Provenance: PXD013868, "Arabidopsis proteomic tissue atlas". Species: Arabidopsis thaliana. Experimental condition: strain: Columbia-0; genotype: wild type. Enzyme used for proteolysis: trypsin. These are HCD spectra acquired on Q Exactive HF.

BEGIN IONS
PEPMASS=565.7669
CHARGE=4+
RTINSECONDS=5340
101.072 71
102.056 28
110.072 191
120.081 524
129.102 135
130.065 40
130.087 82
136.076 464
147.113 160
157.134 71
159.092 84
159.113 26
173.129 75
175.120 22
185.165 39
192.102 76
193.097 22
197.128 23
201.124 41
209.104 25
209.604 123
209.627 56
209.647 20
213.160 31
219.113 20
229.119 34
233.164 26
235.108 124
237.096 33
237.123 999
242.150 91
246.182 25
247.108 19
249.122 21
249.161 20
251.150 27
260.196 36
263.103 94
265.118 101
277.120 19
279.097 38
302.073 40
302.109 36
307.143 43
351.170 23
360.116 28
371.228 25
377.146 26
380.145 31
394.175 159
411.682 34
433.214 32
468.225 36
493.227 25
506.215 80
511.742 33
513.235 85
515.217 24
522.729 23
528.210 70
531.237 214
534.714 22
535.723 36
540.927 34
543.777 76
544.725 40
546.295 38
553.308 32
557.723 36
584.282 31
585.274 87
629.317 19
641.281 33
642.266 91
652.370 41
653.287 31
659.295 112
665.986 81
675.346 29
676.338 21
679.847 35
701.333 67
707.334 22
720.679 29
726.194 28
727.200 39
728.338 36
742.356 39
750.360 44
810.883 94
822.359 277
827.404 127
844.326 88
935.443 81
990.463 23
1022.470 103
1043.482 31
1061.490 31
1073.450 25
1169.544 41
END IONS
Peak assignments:
147.113: y1
307.143: y2
394.175: y3
531.237: y4
659.295: y5
822.359: y6
411.682: y6++
1022.470: y8
511.742: y8++
1169.544: y9
585.274: y9++
742.356: y13++
810.883: y14++
540.927: y14+++
665.986: y17+++
265.118: b2
380.145: b3
935.443: b8
468.225: b8++
129.102: y1-H2O
130.087: y1-NH3
377.146: y3-NH3
641.281: y5-H2O
642.266: y5-NH3
247.108: b2-H2O
237.123: a2
173.129: int SL-CO
201.124: int SL
209.104: int HA
235.108: int FS
251.150: int IH
263.103: int DF
279.097: int YD
101.072: immonium Q
110.072: immonium H
120.081: immonium F
136.076: immonium Y
Plausible peptides:
1) TYDFIHASGVFSLYQHSC(+57.02)K (99%)
Calculated monoisotopic mass: 2259.0419 Da | Explained intensity: 65% | Bond coverage: 13 of 18 | Protein's organism: Arabidopsis thaliana | Neutral mass: 2259.038 Da | Order taken from the database: T1-Y2, F4-I5, A7-S8, G9-V10, S12-L13